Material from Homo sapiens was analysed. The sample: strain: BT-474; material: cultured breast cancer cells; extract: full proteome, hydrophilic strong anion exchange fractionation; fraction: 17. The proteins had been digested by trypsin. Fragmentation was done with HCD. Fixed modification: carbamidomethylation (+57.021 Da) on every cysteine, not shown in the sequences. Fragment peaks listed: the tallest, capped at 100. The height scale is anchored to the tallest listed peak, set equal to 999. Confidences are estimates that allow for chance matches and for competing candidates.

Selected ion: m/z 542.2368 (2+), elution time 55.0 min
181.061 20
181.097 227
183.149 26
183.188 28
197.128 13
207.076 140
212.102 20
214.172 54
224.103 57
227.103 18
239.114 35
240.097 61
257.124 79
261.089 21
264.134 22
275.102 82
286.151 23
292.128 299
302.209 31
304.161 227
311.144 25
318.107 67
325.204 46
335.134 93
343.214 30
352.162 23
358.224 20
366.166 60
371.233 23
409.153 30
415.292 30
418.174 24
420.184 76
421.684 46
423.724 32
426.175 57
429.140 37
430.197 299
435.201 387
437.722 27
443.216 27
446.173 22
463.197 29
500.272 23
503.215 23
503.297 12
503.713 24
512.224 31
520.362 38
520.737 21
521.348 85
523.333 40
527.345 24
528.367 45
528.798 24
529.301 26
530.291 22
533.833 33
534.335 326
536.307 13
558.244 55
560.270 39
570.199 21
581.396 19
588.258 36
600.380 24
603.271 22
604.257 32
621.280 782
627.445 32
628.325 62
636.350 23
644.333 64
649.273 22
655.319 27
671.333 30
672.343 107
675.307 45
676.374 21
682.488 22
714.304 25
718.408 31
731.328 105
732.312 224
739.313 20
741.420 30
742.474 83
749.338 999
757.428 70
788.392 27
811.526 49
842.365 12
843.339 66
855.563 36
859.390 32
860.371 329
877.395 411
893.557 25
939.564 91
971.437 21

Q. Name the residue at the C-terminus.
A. The residue is arginine (R).

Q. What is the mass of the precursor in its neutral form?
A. By the relation M = (m/z − 1.00728) × 2, M is 1082.459 Da.

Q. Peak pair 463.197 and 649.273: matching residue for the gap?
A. The spacing comes out at 186.076. That corresponds to tryptophan (W), residue mass 186.079.

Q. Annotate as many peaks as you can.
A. 749.338 = y5; 621.280 = y4; 877.395 = y6; 435.201 = y3; 860.371 = y6-17; 430.197 = y6-18^2; 304.161 = y2; 732.312 = y5-17; 207.076 = b1; 731.328 = y5-18; 335.134 = b2; 257.124 = internal-QQ; 318.107 = b2-17; 366.166 = y5-18^2; 859.390 = y6-18; 604.257 = y4-17; 463.197 = b3; 311.144 = y4^2; 418.174 = y3-17; 286.151 = y2-18; 603.271 = y4-18; 649.273 = b4; 261.089 = internal-ME

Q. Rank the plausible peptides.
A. (+43.01)-YQQWMER (prob. 99%)

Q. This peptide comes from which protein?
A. Zinc phosphodiesterase ELAC protein 2 (ELAC2, Q9BQ52), residues 354 to 360.